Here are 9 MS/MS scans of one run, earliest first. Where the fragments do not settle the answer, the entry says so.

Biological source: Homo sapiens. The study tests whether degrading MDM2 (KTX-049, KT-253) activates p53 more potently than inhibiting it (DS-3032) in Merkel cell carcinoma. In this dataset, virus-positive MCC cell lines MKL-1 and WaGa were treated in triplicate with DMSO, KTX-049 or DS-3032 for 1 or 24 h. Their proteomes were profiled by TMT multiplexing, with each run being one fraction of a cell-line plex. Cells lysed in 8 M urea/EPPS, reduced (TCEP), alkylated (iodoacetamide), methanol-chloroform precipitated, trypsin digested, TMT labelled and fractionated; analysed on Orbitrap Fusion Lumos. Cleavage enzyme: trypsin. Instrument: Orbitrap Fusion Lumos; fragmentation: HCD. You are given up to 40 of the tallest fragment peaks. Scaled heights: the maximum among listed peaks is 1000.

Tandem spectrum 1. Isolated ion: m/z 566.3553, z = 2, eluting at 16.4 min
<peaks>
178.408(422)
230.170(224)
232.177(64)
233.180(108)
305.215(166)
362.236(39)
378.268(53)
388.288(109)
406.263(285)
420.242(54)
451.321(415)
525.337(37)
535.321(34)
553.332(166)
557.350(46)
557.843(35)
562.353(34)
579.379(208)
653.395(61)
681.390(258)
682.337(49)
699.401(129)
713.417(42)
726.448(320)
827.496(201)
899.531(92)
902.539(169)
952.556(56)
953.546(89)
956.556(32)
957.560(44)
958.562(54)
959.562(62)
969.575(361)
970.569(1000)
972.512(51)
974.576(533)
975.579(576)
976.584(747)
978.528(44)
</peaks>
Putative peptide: unidentified
Observed mass: 1130.696 Da

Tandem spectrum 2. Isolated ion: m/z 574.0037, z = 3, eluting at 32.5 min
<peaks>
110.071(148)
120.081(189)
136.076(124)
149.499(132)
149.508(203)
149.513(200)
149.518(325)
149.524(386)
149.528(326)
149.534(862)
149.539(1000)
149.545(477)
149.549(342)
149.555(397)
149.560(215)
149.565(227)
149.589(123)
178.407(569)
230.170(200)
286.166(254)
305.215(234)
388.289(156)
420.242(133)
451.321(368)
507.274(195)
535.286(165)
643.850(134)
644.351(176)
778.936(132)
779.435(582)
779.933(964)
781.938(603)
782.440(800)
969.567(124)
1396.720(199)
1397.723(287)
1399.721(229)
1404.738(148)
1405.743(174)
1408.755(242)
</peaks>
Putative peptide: no confident match
Observed mass: 1718.989 Da

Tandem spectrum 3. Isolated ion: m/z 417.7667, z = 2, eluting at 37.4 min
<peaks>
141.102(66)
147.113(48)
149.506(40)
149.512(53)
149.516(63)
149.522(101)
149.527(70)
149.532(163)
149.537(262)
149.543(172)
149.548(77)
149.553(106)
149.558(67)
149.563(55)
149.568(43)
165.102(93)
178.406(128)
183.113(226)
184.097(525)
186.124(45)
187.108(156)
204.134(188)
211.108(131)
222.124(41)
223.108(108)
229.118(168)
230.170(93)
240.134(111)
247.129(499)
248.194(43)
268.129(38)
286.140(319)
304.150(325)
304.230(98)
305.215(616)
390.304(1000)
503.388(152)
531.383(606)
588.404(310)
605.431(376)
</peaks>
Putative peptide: no reliable match
Observed mass: 833.519 Da

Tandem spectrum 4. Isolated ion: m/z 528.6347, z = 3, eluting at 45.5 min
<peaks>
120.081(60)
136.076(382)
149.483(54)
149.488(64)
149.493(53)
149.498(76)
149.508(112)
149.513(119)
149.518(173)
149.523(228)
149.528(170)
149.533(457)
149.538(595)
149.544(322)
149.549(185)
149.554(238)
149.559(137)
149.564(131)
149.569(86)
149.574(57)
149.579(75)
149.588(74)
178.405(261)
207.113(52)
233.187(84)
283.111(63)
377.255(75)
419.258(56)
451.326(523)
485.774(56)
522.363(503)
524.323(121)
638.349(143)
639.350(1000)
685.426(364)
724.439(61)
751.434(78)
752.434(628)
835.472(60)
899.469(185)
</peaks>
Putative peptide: no peptide assigned
Observed mass: 1582.882 Da

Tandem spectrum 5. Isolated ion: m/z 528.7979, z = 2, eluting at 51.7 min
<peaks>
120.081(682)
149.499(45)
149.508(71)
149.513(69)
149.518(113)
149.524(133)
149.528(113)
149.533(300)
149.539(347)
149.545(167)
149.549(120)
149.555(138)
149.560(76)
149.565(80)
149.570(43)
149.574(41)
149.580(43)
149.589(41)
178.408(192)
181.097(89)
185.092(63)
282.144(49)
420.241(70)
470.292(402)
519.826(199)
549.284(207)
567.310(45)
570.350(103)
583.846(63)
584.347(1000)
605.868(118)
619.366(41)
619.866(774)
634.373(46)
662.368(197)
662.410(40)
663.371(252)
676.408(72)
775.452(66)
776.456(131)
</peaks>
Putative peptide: unassigned
Observed mass: 1055.581 Da

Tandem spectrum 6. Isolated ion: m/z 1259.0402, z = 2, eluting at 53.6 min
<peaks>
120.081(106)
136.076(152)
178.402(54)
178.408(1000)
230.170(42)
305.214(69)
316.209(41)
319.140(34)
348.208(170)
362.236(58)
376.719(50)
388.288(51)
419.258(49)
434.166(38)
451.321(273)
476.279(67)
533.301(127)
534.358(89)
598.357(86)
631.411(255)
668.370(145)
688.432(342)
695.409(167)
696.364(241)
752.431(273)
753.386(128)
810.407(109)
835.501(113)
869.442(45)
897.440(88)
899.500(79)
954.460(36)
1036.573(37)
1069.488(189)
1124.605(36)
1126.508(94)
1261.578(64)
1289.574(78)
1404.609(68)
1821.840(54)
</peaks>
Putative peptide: no confident match
Observed mass: 2516.066 Da

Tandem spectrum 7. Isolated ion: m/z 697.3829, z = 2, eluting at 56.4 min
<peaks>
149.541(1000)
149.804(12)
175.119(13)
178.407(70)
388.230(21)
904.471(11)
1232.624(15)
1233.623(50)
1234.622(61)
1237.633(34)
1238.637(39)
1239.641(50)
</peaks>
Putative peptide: (+304.21)-WSLWEGGVR (80%)
Observed mass: 1392.751 Da
Interpreted peaks: y1+ (175.12), y4+ (388.23)

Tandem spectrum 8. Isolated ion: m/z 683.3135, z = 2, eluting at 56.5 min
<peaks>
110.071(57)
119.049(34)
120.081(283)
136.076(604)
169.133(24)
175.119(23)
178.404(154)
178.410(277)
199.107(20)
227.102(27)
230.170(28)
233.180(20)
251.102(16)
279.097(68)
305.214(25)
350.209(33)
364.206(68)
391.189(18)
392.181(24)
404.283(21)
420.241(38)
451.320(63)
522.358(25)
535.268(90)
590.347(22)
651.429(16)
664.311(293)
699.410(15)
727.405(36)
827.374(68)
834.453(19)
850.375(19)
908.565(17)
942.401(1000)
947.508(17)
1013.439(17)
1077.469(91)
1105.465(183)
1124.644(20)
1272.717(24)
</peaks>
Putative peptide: no confident match
Observed mass: 1364.612 Da

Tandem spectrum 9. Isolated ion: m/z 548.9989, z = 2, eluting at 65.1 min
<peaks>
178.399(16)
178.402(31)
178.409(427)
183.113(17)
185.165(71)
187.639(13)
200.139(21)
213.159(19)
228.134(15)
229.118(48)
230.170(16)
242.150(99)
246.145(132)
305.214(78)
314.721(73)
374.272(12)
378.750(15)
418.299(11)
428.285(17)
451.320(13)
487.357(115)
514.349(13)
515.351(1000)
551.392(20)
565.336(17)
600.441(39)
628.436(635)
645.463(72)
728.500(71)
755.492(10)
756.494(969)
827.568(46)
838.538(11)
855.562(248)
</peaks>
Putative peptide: unknown
Observed mass: 1095.983 Da